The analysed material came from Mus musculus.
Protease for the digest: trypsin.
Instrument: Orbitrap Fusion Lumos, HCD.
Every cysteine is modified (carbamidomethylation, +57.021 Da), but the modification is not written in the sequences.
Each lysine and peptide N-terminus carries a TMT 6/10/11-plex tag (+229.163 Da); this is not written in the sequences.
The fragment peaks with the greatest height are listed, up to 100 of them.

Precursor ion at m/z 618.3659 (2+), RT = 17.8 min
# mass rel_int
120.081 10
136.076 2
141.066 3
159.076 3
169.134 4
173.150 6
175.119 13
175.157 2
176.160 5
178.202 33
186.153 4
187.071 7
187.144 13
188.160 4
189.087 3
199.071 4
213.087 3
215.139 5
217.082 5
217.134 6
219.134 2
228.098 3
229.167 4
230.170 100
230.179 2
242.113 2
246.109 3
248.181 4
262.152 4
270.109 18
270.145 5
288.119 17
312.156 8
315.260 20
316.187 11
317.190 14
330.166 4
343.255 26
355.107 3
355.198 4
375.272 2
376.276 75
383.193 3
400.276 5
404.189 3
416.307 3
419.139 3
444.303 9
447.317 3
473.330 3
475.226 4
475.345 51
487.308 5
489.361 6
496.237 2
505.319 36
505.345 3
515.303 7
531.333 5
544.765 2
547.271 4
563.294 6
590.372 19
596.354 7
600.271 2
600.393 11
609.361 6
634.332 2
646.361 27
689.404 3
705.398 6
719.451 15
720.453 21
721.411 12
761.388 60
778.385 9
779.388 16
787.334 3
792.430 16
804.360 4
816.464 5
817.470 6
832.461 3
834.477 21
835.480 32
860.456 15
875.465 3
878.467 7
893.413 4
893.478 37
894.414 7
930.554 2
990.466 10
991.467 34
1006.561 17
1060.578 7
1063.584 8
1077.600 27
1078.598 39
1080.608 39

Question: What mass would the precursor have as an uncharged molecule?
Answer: Multiplying (m/z − 1.00728) by 2 gives a neutral mass of 1234.717 Da.

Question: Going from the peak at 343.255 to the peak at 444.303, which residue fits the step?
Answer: Observed difference: 101.048. Matching residue: threonine (T). Residue mass: 101.048.

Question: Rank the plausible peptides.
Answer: LTSDDVK (0.99)

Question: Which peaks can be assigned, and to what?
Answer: cleaved tag at 230.170, a1 at 315.260, b1 at 343.255, y1 at 376.276, a2 at 416.307, internal-TSDD at 419.139, b2 at 444.303, y2 at 475.345, b3 at 531.333, y3 at 590.372, precursor-H2O(2+) at 609.361, b4 at 646.361, y4 at 705.398, b5 at 761.388, y5 at 792.430, a6 at 832.461, b6 at 860.456, y6-H2O at 875.465, y6 at 893.478

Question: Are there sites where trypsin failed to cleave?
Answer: Missed cleavages: none.

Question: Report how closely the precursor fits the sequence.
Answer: Compared with the calculated m/z (618.3660), the error amounts to -0.2 ppm.